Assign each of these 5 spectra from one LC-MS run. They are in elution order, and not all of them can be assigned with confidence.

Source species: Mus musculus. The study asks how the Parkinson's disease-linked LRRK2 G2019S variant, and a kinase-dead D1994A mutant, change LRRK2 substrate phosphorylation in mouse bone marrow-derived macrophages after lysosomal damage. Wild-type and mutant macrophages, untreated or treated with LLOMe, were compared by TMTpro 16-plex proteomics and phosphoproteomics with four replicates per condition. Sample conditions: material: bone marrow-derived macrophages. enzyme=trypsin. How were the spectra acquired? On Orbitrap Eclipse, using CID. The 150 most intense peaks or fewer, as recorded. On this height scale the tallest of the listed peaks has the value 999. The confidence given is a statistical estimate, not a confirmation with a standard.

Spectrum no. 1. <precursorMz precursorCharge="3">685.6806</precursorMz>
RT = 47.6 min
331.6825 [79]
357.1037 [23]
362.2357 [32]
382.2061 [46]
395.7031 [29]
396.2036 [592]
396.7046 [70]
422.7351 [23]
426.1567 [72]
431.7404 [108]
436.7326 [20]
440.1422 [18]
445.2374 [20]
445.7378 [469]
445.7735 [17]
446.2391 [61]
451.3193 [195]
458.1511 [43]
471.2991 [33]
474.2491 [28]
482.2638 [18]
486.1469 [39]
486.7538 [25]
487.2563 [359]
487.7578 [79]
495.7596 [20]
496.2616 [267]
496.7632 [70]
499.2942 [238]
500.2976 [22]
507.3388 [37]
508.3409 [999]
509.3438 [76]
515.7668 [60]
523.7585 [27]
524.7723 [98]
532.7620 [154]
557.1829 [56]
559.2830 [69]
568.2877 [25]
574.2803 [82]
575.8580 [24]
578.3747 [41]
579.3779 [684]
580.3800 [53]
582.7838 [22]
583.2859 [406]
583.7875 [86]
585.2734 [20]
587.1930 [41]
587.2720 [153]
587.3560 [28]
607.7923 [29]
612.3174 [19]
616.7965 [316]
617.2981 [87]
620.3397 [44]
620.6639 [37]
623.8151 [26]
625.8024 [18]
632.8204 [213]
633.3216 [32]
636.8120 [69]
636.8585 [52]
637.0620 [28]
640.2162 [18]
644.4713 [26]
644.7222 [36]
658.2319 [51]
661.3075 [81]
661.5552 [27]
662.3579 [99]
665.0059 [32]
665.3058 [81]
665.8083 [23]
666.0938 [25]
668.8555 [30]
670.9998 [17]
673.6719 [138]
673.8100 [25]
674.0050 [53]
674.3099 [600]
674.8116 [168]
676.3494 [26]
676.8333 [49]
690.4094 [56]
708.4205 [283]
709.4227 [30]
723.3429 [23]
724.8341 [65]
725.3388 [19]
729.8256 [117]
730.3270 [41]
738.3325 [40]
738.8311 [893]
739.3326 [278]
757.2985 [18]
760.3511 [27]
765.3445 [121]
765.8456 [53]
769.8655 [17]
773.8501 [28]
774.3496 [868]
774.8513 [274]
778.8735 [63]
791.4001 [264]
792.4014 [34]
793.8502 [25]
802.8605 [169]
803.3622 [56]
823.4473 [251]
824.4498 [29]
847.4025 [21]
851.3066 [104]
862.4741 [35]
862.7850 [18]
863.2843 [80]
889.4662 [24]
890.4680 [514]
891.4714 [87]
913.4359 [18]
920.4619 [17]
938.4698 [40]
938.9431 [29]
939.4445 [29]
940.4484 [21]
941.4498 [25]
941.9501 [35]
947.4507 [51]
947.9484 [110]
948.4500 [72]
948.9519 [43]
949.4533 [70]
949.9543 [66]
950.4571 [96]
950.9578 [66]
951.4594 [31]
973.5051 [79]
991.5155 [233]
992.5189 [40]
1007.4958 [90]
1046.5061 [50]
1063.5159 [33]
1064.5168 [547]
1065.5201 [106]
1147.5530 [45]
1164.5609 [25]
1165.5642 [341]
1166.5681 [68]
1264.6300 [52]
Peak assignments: y1 at 451.3193 | y2 at 508.3409 | y3 at 579.3779 | y4 at 708.4205 | y5 at 823.4473 | y6 at 938.4698 | y7 at 1007.4958 | y8 at 1064.5168 | y8++ at 532.7620 | y9 at 1165.5642 | y9++ at 583.2859 | y10 at 1264.6300 | y10++ at 632.8204 | y12++ at 778.8735 | y13++ at 847.4025 | b1 at 362.2357 | b2 at 499.2942 | b3 at 662.3579 | b3++ at 331.6825 | b4 at 791.4001 | b4++ at 396.2036 | b5 at 890.4680 | b5++ at 445.7378 | b6 at 991.5155 | b6++ at 496.2616 | b7++ at 524.7723 | b8++ at 559.2830 | b9++ at 616.7965 | b10++ at 674.3099 | b11++ at 738.8311 | b12++ at 774.3496 | b13++ at 802.8605 | y4-H2O at 690.4094 | y6-H2O at 920.4619 | y8-H2O at 1046.5061 | y8-H2O++ at 523.7585 | y9-H2O at 1147.5530 | y9-H2O++ at 574.2803 | y10-H2O++ at 623.8151 | y12-H2O++ at 769.8655 | b5-H2O++ at 436.7326 | b6-H2O at 973.5051 | b6-H2O++ at 487.2563 | b7-H2O++ at 515.7668 | b9-H2O++ at 607.7923 | b10-H2O++ at 665.3058 | b11-H2O++ at 729.8256 | b12-H2O++ at 765.3445 | b13-H2O++ at 793.8502 | a2 at 471.2991 | a5 at 862.4741 | int GS(-18.01)DD at 357.1037 | b4++ iso1 at 396.7046 | b5++ iso1 at 446.2391 | b6-H2O++ iso1 at 487.7578 | b6++ iso1 at 496.7632 | b2 iso1 at 500.2976 | y2 iso1 at 509.3438 | y3 iso1 at 580.3800 | y9++ iso1 at 583.7875 | b9++ iso1 at 617.2981 | y10++ iso1 at 633.3216 | b10-H2O++ iso1 at 665.8083 | b10++ iso1 at 674.8116 | y4 iso1 at 709.4227 | b11-H2O++ iso1 at 730.3270 | b11++ iso1 at 739.3326 | b12-H2O++ iso1 at 765.8456 | b12++ iso1 at 774.8513 | b4 iso1 at 792.4014 | b13++ iso1 at 803.3622 | y5 iso1 at 824.4498 | b5 iso1 at 891.4714 | b6 iso1 at 992.5189 | y8 iso1 at 1065.5201 | y9 iso1 at 1166.5681
Peptide: (+304.21)-GHYEVTGS(-18.01)DDEAGK(+304.21)
Posterior probability: 90%
Calculated monoisotopic mass: 2054.0202 Da | Cleavages seen: 13 of 13

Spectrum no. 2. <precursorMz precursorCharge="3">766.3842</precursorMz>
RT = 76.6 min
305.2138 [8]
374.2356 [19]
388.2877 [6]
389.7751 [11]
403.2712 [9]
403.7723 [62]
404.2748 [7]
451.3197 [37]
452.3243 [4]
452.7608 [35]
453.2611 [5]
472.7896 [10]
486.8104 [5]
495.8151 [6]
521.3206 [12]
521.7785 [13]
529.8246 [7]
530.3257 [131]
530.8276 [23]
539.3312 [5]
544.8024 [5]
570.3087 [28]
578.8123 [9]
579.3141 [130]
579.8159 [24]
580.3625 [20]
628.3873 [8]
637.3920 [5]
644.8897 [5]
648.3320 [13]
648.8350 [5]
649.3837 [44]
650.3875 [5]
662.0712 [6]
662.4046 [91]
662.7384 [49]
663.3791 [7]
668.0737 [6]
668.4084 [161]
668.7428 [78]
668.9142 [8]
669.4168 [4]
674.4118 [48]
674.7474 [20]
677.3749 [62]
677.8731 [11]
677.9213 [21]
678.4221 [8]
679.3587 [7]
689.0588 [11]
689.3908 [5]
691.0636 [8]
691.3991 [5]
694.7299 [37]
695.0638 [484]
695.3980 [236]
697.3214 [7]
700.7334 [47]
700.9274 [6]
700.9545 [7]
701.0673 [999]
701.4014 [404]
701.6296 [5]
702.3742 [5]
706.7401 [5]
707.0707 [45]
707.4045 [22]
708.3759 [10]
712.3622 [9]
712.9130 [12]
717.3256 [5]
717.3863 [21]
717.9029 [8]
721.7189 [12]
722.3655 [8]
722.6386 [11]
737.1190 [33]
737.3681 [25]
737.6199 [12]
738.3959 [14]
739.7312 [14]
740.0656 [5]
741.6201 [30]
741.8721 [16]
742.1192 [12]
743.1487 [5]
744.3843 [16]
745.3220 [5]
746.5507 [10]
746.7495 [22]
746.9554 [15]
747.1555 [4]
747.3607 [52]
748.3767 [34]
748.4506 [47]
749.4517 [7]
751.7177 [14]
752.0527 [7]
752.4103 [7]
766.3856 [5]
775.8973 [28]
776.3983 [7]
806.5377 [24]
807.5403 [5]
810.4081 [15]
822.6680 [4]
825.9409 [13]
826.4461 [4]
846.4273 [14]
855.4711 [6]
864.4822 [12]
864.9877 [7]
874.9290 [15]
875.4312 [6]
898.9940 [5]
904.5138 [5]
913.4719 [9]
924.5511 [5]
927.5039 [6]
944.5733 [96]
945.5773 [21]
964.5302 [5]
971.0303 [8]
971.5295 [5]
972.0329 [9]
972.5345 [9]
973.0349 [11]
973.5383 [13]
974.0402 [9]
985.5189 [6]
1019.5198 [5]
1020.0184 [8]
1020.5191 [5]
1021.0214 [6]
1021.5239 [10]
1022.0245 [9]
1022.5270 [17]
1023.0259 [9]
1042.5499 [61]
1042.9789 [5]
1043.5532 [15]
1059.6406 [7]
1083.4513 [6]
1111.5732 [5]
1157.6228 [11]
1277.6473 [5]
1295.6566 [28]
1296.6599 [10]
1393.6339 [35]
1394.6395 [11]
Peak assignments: y1 at 451.3197 | y2 at 580.3625 | y3 at 747.3607 | y4 at 846.4273 | y6 at 1042.5499 | y6++ at 521.7785 | y9 at 1393.6339 | y9++ at 697.3214 | y10++ at 913.4719 | b2 at 904.5138 | b2++ at 452.7608 | b4++ at 544.8024 | b8++ at 775.8973 | y3-H3PO4 at 649.3837 | y4-H3PO4 at 748.4506 | y6-H3PO4 at 944.5733 | y6-H3PO4++ at 472.7896 | y7-H3PO4 at 1111.5732 | y9-H3PO4 at 1295.6566 | y9-H3PO4++ at 648.3320 | y10-H3PO4++ at 864.4822 | b2-H3PO4 at 806.5377 | b2-H3PO4++ at 403.7723 | b4-H3PO4++ at 495.8151 | b5-H3PO4 at 1157.6228 | b5-H3PO4++ at 579.3141 | b7-H3PO4++ at 677.3749 | b9-H3PO4++ at 810.4081 | b10-H3PO4++ at 874.9290 | parent+++ at 766.3856 | whole tag at 305.2138 | b2-H3PO4++ iso1 at 404.2748 | y1 iso1 at 452.3243 | b2++ iso1 at 453.2611 | b5-H3PO4++ iso1 at 579.8159 | y9-H3PO4++ iso1 at 648.8350 | y3-H3PO4 iso1 at 650.3875 | b7-H3PO4++ iso1 at 677.8731 | y4-H3PO4 iso1 at 749.4517 | b8++ iso1 at 776.3983 | b2-H3PO4 iso1 at 807.5403 | y10-H3PO4++ iso1 at 864.9877 | b10-H3PO4++ iso1 at 875.4312 | y6-H3PO4 iso1 at 945.5773 | y6 iso1 at 1043.5532 | y9-H3PO4 iso1 at 1296.6599 | y9 iso1 at 1394.6395
Peptide: (+304.21)-S(+79.97)K(+304.21)PSS(+79.97)PVVS(+79.97)EK(+304.21)
Posterior probability: 90%
Close rivals: (+304.21)-S(+79.97)K(+304.21)PS(+79.97)SPVVS(+79.97)EK(+304.21) 5%
Too few site-determining ions to place the modification firmly.
Calculated monoisotopic mass: 2296.1340 Da | Cleavages seen: 8 of 10 | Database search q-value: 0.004

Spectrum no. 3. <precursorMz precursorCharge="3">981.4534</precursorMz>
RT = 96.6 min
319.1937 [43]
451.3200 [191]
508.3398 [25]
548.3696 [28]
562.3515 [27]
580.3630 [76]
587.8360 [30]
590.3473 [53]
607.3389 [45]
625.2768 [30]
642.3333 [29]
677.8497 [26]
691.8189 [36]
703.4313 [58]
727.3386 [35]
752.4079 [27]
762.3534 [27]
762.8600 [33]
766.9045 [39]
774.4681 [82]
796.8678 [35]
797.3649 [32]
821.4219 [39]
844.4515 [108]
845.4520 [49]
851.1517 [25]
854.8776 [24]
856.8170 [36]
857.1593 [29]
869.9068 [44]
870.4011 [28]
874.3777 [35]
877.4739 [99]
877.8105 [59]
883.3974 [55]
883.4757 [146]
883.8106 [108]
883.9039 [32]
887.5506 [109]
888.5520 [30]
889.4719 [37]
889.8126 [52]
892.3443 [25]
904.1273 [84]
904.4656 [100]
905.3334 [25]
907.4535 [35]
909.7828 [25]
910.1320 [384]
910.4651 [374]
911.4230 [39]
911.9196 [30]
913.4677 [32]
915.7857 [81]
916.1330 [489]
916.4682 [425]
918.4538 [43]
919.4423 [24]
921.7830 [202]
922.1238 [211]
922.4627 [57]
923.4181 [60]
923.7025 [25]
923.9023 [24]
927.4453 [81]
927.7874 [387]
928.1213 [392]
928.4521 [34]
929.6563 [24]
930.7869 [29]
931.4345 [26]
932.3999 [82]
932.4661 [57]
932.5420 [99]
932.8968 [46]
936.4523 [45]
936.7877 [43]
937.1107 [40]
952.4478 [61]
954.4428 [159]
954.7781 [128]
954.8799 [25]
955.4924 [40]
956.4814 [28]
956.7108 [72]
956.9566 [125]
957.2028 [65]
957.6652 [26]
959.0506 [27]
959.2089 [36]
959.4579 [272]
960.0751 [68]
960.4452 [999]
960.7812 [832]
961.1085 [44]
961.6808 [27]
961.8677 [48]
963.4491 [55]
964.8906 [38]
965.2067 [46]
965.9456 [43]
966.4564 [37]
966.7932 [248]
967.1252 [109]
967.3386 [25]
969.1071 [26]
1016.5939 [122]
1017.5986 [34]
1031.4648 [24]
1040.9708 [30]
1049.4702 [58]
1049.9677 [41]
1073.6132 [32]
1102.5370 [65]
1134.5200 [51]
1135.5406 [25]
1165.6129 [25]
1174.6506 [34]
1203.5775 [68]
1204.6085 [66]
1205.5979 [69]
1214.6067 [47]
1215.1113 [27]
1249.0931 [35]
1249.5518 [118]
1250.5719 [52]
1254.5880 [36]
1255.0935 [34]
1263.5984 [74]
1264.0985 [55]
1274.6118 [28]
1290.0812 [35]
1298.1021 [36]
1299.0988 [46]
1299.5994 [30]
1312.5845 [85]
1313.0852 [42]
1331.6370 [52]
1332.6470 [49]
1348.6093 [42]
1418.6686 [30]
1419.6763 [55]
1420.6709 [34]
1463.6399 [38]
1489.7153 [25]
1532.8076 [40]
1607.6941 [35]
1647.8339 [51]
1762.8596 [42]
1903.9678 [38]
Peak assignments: y8 at 844.4515 | y10 at 1102.5370 | y11 at 1203.5775 | y12 at 1274.6118 | y13 at 1331.6370 | y14 at 1418.6686 | y15 at 1489.7153 | b11++ at 762.3534 | b14++ at 869.9068 | b17++ at 1049.4702 | b22++ at 1299.0988 | y9-H2O at 955.4924 | y9-NH3 at 956.4814 | b8-NH3 at 1249.5518 | b9-H3PO4++ at 642.3333 | b10-H3PO4++ at 677.8497 | b12-H2O++ at 796.8678 | b15-H2O++ at 911.4230 | b17-NH3++ at 1040.9708 | b22-H2O++ at 1290.0812 | b11++ iso1 at 762.8600 | b12-H2O++ iso1 at 797.3649 | y8 iso1 at 845.4520 | b14++ iso1 at 870.4011 | b15-H2O++ iso1 at 911.9196 | b17++ iso1 at 1049.9677 | b22++ iso1 at 1299.5994 | y13 iso1 at 1332.6470 | y14 iso1 at 1419.6763 | y14 iso2 at 1420.6709
Peptide: (+304.21)-S(+79.97)NSTEHLLDAASGATEEPTEATLGR isolated at M+1
Posterior probability: 25%
Close rivals: (+304.21)-SNS(+79.97)TEHLLDAASGATEEPTEATLGR isolated at M+1 20%; (+304.21)-SNST(+79.97)EHLLDAASGATEEPTEATLGR isolated at M+1 15%; another sequence or form 40%
Too few site-determining ions to place the modification firmly.

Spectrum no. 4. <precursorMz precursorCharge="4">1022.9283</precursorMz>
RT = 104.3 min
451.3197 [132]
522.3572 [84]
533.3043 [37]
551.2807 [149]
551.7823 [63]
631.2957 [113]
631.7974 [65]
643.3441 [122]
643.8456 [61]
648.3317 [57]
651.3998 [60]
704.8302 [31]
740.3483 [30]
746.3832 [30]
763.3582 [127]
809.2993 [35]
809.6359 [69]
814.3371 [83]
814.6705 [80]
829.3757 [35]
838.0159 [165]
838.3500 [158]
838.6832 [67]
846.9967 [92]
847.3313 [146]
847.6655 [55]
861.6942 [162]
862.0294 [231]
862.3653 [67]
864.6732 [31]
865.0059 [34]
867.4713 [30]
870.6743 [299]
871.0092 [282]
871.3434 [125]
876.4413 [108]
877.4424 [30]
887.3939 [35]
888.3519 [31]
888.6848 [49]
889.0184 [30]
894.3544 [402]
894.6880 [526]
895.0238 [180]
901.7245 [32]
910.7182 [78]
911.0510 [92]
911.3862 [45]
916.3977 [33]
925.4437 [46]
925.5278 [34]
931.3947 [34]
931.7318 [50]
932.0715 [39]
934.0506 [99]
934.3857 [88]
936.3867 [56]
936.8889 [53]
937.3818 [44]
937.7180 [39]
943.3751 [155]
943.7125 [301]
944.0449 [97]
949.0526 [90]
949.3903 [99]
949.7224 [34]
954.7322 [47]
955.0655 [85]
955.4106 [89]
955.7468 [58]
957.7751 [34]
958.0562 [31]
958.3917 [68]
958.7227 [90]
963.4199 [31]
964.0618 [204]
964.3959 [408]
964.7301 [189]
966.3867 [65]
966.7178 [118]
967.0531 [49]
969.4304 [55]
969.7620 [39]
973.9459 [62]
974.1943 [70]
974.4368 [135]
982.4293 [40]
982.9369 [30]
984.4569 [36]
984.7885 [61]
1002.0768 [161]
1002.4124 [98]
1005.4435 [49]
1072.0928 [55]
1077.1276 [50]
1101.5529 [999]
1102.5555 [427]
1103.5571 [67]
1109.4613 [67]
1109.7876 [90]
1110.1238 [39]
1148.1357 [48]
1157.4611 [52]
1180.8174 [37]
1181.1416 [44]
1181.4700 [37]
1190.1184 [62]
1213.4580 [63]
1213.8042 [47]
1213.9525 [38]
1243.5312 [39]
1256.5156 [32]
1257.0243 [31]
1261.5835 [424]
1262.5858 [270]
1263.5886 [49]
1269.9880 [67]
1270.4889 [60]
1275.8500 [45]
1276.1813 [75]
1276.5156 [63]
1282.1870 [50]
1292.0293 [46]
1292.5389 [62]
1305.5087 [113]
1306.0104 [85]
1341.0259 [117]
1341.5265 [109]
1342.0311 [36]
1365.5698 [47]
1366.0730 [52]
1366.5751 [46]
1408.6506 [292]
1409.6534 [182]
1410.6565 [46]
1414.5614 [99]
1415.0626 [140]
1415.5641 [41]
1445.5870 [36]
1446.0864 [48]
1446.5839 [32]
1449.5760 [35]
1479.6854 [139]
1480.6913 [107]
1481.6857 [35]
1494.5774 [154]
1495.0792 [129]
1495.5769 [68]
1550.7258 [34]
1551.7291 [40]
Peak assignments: y5 at 533.3043 | y6 at 648.3317 | y7 at 763.3582 | y8 at 876.4413 | y10 at 1101.5529 | y10++ at 551.2807 | y11 at 1261.5835 | y11++ at 631.2957 | y12 at 1408.6506 | y12++ at 704.8302 | y13 at 1479.6854 | y13++ at 740.3483 | y14 at 1550.7258 | y19++ at 1109.4613 | b9++ at 643.3441 | b13++ at 936.3867 | b17++ at 1213.4580 | b17+++ at 809.2993 | b18++ at 1269.9880 | b18+++ at 846.9967 | b19++ at 1305.5087 | b19+++ at 870.6743 | b20++ at 1341.0259 | b20+++ at 894.3544 | b21++ at 1414.5614 | b21+++ at 943.3751 | b22++ at 1494.5774 | b11-H3PO4++ at 746.3832 | b13-H3PO4++ at 887.3939 | b19-H3PO4++ at 1256.5156 | b20-H3PO4++ at 1292.0293 | b21-H3PO4++ at 1365.5698 | b22-H3PO4++ at 1445.5870 | y10++ iso1 at 551.7823 | y11++ iso1 at 631.7974 | b9++ iso1 at 643.8456 | b17+++ iso1 at 809.6359 | b18+++ iso1 at 847.3313 | b18+++ iso2 at 847.6655 | b19+++ iso1 at 871.0092 | b19+++ iso2 at 871.3434 | y8 iso1 at 877.4424 | b20+++ iso1 at 894.6880 | b20+++ iso2 at 895.0238 | b13++ iso1 at 936.8889 | b21+++ iso1 at 943.7125 | b21+++ iso2 at 944.0449 | y10 iso1 at 1102.5555 | y10 iso2 at 1103.5571 | b17++ iso1 at 1213.9525 | b19-H3PO4++ iso1 at 1257.0243 | y11 iso1 at 1262.5858 | y11 iso2 at 1263.5886 | b18++ iso1 at 1270.4889 | b20-H3PO4++ iso1 at 1292.5389 | b19++ iso1 at 1306.0104 | b20++ iso1 at 1341.5265 | b20++ iso2 at 1342.0311 | b21-H3PO4++ iso1 at 1366.0730 | b21-H3PO4++ iso2 at 1366.5751 | y12 iso1 at 1409.6534 | y12 iso2 at 1410.6565 | b21++ iso1 at 1415.0626 | b21++ iso2 at 1415.5641 | b22-H3PO4++ iso1 at 1446.0864 | b22-H3PO4++ iso2 at 1446.5839 | y13 iso1 at 1480.6913 | y13 iso2 at 1481.6857 | b22++ iso1 at 1495.0792 | b22++ iso2 at 1495.5769 | y14 iso1 at 1551.7291
Peptide: (+304.21)-ALHSERATDS(+79.97)HS(+79.97)DS(+79.97)EEELAAFC(+57.02)PQLDDSTVAR
Posterior probability: 40%
Close rivals: another sequence or form 60%

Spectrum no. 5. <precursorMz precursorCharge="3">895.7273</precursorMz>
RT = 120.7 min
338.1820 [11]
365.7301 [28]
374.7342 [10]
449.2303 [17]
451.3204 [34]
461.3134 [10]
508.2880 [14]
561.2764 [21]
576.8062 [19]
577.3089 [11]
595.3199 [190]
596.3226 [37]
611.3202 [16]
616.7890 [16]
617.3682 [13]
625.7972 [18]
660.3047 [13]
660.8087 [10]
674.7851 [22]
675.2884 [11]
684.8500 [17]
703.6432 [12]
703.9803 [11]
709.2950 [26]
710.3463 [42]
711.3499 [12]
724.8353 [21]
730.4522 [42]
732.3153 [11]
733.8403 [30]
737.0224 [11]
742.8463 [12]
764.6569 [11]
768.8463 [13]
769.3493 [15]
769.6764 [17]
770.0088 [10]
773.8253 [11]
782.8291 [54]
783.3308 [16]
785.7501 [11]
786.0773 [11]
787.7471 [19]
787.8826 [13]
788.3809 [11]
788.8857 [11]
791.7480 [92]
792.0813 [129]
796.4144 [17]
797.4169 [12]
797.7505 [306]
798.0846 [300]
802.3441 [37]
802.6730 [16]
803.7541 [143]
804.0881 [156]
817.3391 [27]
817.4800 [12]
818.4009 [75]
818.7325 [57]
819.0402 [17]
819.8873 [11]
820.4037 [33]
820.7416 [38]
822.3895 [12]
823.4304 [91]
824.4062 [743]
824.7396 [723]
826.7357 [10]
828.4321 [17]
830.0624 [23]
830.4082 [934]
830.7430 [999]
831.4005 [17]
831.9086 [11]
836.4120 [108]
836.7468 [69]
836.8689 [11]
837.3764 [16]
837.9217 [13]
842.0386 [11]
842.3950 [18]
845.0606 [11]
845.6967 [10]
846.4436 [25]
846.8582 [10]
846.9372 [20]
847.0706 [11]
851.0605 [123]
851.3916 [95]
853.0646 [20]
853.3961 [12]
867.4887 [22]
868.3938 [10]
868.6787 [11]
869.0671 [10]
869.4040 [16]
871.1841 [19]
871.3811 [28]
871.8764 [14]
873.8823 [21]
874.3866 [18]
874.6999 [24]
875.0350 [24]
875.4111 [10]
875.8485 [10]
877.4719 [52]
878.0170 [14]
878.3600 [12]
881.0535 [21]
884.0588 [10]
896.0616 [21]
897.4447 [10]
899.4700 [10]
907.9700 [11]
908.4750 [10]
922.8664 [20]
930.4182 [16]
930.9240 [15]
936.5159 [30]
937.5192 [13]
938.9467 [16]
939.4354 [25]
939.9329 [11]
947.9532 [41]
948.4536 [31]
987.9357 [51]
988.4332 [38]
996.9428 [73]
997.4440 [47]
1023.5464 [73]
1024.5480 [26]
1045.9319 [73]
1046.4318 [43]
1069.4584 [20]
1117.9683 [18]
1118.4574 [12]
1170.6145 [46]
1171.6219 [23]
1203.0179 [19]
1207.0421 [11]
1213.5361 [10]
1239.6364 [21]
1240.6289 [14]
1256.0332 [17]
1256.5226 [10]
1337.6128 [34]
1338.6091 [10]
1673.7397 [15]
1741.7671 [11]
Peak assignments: y2 at 338.1820 | y4 at 508.2880 | y5 at 595.3199 | y6 at 710.3463 | y7 at 823.4304 | y8 at 936.5159 | y9 at 1023.5464 | y10 at 1170.6145 | y11 at 1337.6128 | b1 at 461.3134 | b4 at 828.4321 | b8++ at 674.7851 | b14++ at 1045.9319 | b16++ at 1117.9683 | b18++ at 1256.0332 | y10-H2O++ at 576.8062 | y11-H3PO4 at 1239.6364 | y11-H2O++ at 660.3047 | y12-H3PO4++ at 684.8500 | y14-H2O++ at 836.8689 | b3-H3PO4 at 617.3682 | b4-H3PO4 at 730.4522 | b4-H3PO4++ at 365.7301 | b5-H3PO4 at 897.4447 | b5-H3PO4++ at 449.2303 | b7-H3PO4++ at 561.2764 | b8-H3PO4++ at 625.7972 | b9-H3PO4++ at 709.2950 | b10-H3PO4++ at 782.8291 | b12-H2O++ at 922.8664 | b13-H3PO4++ at 939.4354 | b14-H3PO4++ at 996.9428 | b18-H3PO4++ at 1207.0421 | y10-H2O++ iso1 at 577.3089 | y5 iso1 at 596.3226 | y11-H2O++ iso1 at 660.8087 | b8++ iso1 at 675.2884 | y6 iso1 at 711.3499 | b10-H3PO4++ iso1 at 783.3308 | y14-H2O++ iso1 at 837.3764 | y8 iso1 at 937.5192 | b13-H3PO4++ iso1 at 939.9329 | b14-H3PO4++ iso1 at 997.4440 | y9 iso1 at 1024.5480 | b14++ iso1 at 1046.4318 | y10 iso1 at 1171.6219 | y11-H3PO4 iso1 at 1240.6289 | y11 iso1 at 1338.6091
Peptide: (+304.21)-RS(+79.97)SIS(+79.97)SHES(+79.97)FSILDSGIYR
Posterior probability: 35%
Close rivals: (+304.21)-RS(+79.97)SISS(+79.97)HES(+79.97)FSILDSGIYR 25%; (+304.21)-RSS(+79.97)IS(+79.97)SHES(+79.97)FSILDSGIYR 20%; (+304.21)-RSS(+79.97)ISS(+79.97)HES(+79.97)FSILDSGIYR 15%
Too few site-determining ions to place the modification firmly.